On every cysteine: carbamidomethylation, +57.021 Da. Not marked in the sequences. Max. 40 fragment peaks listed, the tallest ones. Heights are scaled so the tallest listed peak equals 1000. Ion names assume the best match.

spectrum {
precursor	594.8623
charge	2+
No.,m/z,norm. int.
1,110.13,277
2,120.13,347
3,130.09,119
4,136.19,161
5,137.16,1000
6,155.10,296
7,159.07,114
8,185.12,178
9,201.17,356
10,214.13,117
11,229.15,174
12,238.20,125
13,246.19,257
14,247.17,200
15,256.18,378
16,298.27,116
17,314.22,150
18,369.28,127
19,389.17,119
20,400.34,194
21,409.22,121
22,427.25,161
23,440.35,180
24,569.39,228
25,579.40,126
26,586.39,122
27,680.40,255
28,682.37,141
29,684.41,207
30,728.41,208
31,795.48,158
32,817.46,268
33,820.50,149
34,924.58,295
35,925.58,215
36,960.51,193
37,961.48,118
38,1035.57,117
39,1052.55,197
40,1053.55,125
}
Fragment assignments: y_1+ +K[+8.0142] (155.10); y_2+ +T (256.18); y_3+ +L (369.28); y_4+ +A (440.35); y_5+ +E (569.39); y_6+ +L (682.37); y_7+ +L (795.48); y_8+ +E (924.58); y_9+ +Q (1052.55); b_7+ (820.50); y_1-H2O+ (137.16); y_2-H2O+ (238.20); y_9-NH3+ (1035.57); y_8+ 13C (925.58); y_9+ 13C (1053.55)
What it could be:
  K[+8.0142]QELLEALTK[+8.0142]: very high
Bonds covered: 9 of 9; Protein match: X-ray repair cross-complementing protein 6 (XRCC6, P12956); Measured neutral mass: 1187.710 Da; Order not shown by the fragments: none

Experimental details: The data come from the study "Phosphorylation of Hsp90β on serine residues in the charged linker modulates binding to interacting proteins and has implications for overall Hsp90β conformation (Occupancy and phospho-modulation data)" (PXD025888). Sample source (organism): Homo sapiens. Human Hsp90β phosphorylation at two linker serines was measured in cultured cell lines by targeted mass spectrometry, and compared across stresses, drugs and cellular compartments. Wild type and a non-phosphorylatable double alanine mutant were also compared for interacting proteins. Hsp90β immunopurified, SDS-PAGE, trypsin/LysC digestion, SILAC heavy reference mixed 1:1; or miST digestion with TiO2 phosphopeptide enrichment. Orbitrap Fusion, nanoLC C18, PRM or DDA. For these measurements the instrument was Orbitrap Fusion. Expect fragment mass errors of up to 0.5 m/z.